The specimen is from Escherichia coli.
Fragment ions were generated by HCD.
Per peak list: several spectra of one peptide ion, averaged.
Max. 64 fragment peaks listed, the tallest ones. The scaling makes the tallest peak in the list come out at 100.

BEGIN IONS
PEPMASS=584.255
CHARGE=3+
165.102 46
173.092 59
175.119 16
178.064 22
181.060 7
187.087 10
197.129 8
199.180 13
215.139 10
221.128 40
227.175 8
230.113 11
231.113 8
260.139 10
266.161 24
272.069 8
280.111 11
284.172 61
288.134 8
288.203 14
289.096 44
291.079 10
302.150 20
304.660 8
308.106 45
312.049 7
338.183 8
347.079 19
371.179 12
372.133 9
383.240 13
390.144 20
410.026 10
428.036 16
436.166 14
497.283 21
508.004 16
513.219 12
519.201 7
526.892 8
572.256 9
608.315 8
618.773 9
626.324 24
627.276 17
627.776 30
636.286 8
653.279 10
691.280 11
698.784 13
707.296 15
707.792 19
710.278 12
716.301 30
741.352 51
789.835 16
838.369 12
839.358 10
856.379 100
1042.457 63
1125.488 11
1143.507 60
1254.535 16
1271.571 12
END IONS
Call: ATFC(+57.02)QTWDDENVHK [very strong, 99%]
Modified residues: carbamidomethylation on C4; Formula: C75H107N21O26S; Monoisotopic mass: 1749.7417 Da; Bond coverage: 11 of 13
Fragment assignments: y2 284.172; y3 383.240; y4 497.283; y5 626.324; y6 741.352; y6++ 371.179; y7 856.379; y8 1042.457; y9 1143.507; y9++ 572.256; y10 1271.571; y10++ 636.286; y11++ 716.301; y12++ 789.835; y12+++ 526.892; b2 173.092; y2-H2O 266.161; y5-H2O 608.315; y5-H2O++ 304.660; y7-H2O 838.369; y7-NH3 839.358; y8-NH3++ 513.219; y9-H2O 1125.488; y10-NH3 1254.535; y10-H2O++ 627.276; y10-NH3++ 627.776; y11-H2O++ 707.296; y11-NH3++ 707.792; b3-H2O 302.150; b6-H2O 691.280; internal QT 230.113; internal TW-CO 260.139; internal FC(+57.02)-CO 280.111; internal TW 288.134; internal C(+57.02)Q 289.096; internal FC(+57.02) 308.106; internal C(+57.02)QT-H2O 372.133; internal C(+57.02)QT 390.144; internal FC(+57.02)Q 436.166